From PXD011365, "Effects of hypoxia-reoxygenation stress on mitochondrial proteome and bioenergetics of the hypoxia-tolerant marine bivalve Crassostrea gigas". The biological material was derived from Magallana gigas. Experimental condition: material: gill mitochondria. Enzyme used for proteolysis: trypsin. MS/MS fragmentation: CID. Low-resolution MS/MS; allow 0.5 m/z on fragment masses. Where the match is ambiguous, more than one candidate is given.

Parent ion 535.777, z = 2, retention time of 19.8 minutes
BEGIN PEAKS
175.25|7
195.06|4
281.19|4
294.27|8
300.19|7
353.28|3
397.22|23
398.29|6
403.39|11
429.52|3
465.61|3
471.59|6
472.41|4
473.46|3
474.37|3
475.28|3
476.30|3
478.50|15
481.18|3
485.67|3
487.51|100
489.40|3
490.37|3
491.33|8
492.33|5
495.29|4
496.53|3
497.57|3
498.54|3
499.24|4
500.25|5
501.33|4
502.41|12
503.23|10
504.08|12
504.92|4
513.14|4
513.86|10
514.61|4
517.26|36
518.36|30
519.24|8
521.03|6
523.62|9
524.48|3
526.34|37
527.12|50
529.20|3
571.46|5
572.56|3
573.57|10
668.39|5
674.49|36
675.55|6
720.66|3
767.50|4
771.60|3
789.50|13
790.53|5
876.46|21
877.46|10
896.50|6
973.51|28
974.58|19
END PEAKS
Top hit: PPSDTAVVER (confidence 99%)
PTMs: none | Chemical formula: C45H75N13O17 | Calculated mass: 1069.5404 Da | Measured neutral mass: 1069.539 Da | Cleavage: one end was not made by the enzyme
Fragment matches: 175.25 y1, 397.22 b4, 398.29 b4 13C, 403.39 y3, 478.50 y9-H2O²⁺, 487.51 y9²⁺, 502.41 y4, 527.12 p-H2O²⁺, 573.57 y5, 668.39 b7, 674.49 y6, 675.55 y6 13C, 767.50 b8, 789.50 y7, 790.53 y7 13C, 876.46 y8, 877.46 y8 13C, 896.50 b9, 973.51 y9, 974.58 y9 13C